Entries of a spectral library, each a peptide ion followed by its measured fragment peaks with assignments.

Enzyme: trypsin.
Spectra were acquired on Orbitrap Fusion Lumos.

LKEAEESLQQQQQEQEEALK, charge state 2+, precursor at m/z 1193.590
<p m="129.102" h="1000"/> [y1-H2O]
<p m="147.113" h="332"/> [y1]
<p m="201.086" h="171"/> [internal-EA]
<p m="240.098" h="244"/> [internal-QE-H2O]
<p m="241.080" h="165"/> [internal-EE-H2O]
<p m="242.185" h="383"/> [b2]
<p m="257.126" h="278"/> [internal-QQ]
<p m="258.108" h="227"/> [internal-QE]
<p m="259.091" h="182"/> [internal-EE]
<p m="260.197" h="334"/> [y2]
<p m="268.127" h="143"/>
<p m="286.139" h="223"/>
<p m="312.120" h="163"/> [internal-EAE-H2O]
<p m="330.129" h="342"/> [internal-EAE]
<p m="331.233" h="490"/> [y3]
<p m="353.219" h="162"/> [b3-H2O]
<p m="357.176" h="279"/>
<p m="368.156" h="242"/> [internal-QQE-H2O]
<p m="369.136" h="209"/>
<p m="371.229" h="360"/> [b3]
<p m="385.181" h="132"/> [internal-QQQ]
<p m="386.164" h="126"/> [internal-QQE]
<p m="387.150" h="149"/> [internal-EQE]
<p m="442.266" h="305"/> [b4]
<p m="460.275" h="410"/> [y4]
<p m="486.218" h="174"/>
<p m="496.215" h="151"/>
<p m="497.197" h="153"/>
<p m="498.186" h="132"/>
<p m="571.306" h="352"/> [b5]
<p m="587.266" h="139"/>
<p m="589.321" h="371"/> [y5]
<p m="625.257" h="201"/>
<p m="682.357" h="130"/>
<p m="700.349" h="574"/> [b6]
<p m="717.376" h="375"/> [y6]
<p m="754.294" h="213"/>
<p m="770.352" h="151"/> [b7-NH3]
<p m="787.377" h="391"/> [b7]
<p m="828.403" h="195"/> [y7-H2O]
<p m="846.418" h="408"/> [y7]
<p m="872.474" h="154"/> [a8]
<p m="900.475" h="368"/> [b8]
<p m="957.457" h="193"/> [y8-NH3]
<p m="974.484" h="373"/> [y8]
<p m="1028.530" h="401"/> [b9]
<p m="1085.504" h="253"/> [y9-NH3]
<p m="1102.532" h="438"/> [y9]
<p m="1129.586" h="129"/>
<p m="1139.547" h="124"/> [b10-NH3]
<p m="1156.576" h="271"/> [b10]
<p m="1213.571" h="267"/> [y10-NH3]
<p m="1230.597" h="236"/> [y10]
<p m="1231.583" h="166"/>
<p m="1323.600" h="125"/>
<p m="1341.630" h="483"/> [y11-NH3]
<p m="1358.653" h="377"/> [y11]
<p m="1452.656" h="120"/>
<p m="1469.691" h="158"/> [y12-NH3]
<p m="1486.713" h="343"/> [y12]
<p m="1599.777" h="158"/> [y13]
<p m="1686.821" h="332"/> [y14]
<p m="2369.153" h="135"/>
<p m="2387.170" h="502"/>
P(correct): 0.99